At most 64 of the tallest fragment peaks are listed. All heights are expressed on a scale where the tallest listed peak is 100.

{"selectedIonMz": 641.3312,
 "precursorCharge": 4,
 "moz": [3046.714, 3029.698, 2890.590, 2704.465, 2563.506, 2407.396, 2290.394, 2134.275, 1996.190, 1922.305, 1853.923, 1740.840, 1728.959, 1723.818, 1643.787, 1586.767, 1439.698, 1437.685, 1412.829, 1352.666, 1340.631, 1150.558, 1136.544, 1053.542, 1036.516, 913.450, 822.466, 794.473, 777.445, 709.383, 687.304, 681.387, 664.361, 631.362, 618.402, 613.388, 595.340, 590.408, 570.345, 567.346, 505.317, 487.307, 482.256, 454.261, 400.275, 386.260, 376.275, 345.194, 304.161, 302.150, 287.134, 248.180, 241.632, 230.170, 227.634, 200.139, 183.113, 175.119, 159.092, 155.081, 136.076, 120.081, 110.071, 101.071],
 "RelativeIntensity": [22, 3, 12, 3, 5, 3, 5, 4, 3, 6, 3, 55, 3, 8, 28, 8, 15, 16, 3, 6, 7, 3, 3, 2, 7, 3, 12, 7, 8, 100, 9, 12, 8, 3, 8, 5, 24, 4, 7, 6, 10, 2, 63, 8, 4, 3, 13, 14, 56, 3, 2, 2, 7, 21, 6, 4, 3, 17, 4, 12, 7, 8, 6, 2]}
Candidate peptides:
1) [TMT6plex]-DHINLPGFSGQNPLRGPNDER - 99%
PTMs: a TMT 6/10/11-plex tag on the N-terminus
Theoretical neutral mass: 2561.2938 Da
Error: +0.7 ppm
Matched intensity: 73%
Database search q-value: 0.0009
From protein: Purine nucleoside phosphorylase (PNP, P00491)
Species: Homo sapiens
Order taken from the database: G10-N12, P13-R15, G16-D19
Assigned peaks:
* 101.07 = Imm-Q
* 110.07 = Imm-H
* 120.08 = Imm-F
* 155.08 = PG internal
* 175.12 = y1
* 230.17 = cleaved tag
* 241.63 = b2^2+
* 287.13 = y2-NH3
* 302.15 = PGF internal
* 304.16 = y2
* 345.19 = b1
* 454.26 = a2
* 482.26 = b2
* 567.35 = a3
* 595.34 = b3
* 681.39 = a4
* 687.30 = y6
* 709.38 = b4
* 794.47 = a5
* 822.47 = b5
* 1036.52 = y9-NH3
* 1053.54 = y9
* 1150.56 = y10-NH3
* 1352.67 = y12
* 1439.70 = y13
* 1586.77 = y14
* 1643.79 = y15
* 1723.82 = y16-NH3
* 1740.84 = y16
* 1853.92 = y17

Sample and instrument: The sample under study is from Homo sapiens. Recorded for this sample: material: esophageal biopsy; multiplexed: Barrett's esophagus, paired adjacent normal and non-Barrett's control biopsies. Enzymatic digestion was performed using trypsin. MS/MS acquired on Q Exactive HF-X. Where isotope peaks gave a fragment's charge, it was converted to its singly charged m/z.